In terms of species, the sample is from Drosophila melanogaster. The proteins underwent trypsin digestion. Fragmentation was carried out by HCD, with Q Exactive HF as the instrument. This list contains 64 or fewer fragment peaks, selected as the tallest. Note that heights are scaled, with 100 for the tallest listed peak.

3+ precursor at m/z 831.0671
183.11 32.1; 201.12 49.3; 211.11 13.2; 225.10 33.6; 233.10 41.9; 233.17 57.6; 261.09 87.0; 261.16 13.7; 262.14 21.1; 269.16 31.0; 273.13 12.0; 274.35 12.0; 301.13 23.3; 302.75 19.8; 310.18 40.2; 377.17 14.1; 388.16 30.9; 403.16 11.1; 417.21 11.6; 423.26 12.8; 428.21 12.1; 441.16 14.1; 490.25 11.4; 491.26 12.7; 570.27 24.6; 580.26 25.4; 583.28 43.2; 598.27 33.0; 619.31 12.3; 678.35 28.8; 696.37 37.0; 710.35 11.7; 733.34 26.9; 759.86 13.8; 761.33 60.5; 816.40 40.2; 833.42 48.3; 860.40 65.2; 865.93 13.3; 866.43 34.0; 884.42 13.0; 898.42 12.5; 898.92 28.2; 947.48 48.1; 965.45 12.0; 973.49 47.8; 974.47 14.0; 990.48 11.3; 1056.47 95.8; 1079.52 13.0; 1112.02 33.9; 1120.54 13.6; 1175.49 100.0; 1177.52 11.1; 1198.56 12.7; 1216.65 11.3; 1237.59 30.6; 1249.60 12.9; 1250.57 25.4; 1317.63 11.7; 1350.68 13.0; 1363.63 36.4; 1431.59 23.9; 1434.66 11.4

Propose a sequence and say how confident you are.
#1 MEISHYVLFEGQSHHIAENIH (near certain)

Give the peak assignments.
261.09 -> b2; 860.40 -> b7; 761.33 -> b6; 233.17 -> int LF-CO; 201.12 -> int IS; 833.42 -> y7; 947.48 -> y16++; 973.49 -> b8; 583.28 -> y5; 233.10 -> a2; 816.40 -> y14++; 696.37 -> y6; 1112.02 -> b19++; 225.10 -> int SH; 598.27 -> b5; 183.11 -> int IS-H2O; 269.16 -> y2; 388.16 -> int SHY; 678.35 -> y6-H2O; 580.26 -> b5-H2O; 570.27 -> a5; 301.13 -> int HY; 759.86 -> y13++; 261.16 -> int LF; 1120.54 -> b9; 865.93 -> y15++; 1249.60 -> b10; 898.42 -> b15++; 428.21 -> int IAEN; 273.13 -> int HY-CO; 417.21 -> y7++; 1434.66 -> b12; 990.48 -> b17++

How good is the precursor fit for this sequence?
The calculated m/z equals 831.0656; accordingly, the error equals +1.8 ppm.

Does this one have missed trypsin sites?
Zero.